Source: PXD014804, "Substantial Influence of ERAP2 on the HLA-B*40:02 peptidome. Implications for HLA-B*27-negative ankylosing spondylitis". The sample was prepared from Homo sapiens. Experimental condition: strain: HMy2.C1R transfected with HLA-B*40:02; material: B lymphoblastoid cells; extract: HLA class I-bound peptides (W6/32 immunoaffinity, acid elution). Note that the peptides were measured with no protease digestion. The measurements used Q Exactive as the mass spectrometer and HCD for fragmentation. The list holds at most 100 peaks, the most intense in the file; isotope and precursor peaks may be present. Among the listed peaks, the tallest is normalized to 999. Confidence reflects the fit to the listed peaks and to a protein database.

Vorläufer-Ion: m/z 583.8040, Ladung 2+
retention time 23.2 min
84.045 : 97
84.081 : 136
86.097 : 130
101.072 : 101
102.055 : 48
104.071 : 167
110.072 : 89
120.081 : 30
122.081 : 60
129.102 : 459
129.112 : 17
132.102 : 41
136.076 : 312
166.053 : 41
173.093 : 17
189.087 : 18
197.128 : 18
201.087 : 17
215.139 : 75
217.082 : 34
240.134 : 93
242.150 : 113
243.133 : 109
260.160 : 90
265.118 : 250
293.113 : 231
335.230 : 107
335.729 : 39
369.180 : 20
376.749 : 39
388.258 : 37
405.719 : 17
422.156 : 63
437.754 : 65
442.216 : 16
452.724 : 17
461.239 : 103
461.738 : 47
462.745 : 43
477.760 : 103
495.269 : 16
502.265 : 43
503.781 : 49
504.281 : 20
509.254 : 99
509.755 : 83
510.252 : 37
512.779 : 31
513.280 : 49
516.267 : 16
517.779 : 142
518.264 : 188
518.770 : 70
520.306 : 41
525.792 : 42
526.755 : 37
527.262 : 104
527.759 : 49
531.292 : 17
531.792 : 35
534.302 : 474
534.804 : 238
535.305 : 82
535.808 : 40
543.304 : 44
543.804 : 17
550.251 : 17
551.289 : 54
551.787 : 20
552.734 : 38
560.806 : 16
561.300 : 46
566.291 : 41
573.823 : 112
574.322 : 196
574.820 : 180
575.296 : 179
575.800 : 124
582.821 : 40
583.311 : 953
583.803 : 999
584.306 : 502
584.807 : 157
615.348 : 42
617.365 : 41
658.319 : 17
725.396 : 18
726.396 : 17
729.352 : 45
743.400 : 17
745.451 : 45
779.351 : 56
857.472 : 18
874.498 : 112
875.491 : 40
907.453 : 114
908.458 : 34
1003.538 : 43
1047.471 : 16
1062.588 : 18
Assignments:
y_1 +L	132.102
y_2 +Q	260.160
y_3 +K	388.258
y_5 +TQ	617.365
y_6 +K	745.451
y_7 +E	874.498
y_7++	437.754
y_8 +E	1003.538
b_2 +YE	293.113
b_3 +E	422.156
b_4 +K	550.251
b_6 +TQ	779.351
b_7 +K	907.453
b_8++ +Q	518.264
y_2-H2O	242.150
y_2-NH3	243.133
y_7-NH3	857.472
b_8-H2O++	509.254
a_2	265.118
p-NH3++	575.296
p++	583.803
imm(E-H2O)	84.045
imm(K-NH3)	84.081
imm(L/I)	86.097
imm(Q)	101.072
imm(E)	102.055
imm(Y)	136.076
b_8-H2O++ iso1	509.755
b_8-H2O++ iso2	510.252
b_8++ iso1	518.770
p-NH3++ iso1	575.800
p++ iso1	584.306
p++ iso2	584.807
b_7 iso1	908.458
Peptide: YEEKTQKQL (confidence 0.99)
Elemental formula: C51H83N13O18; Organism: Homo sapiens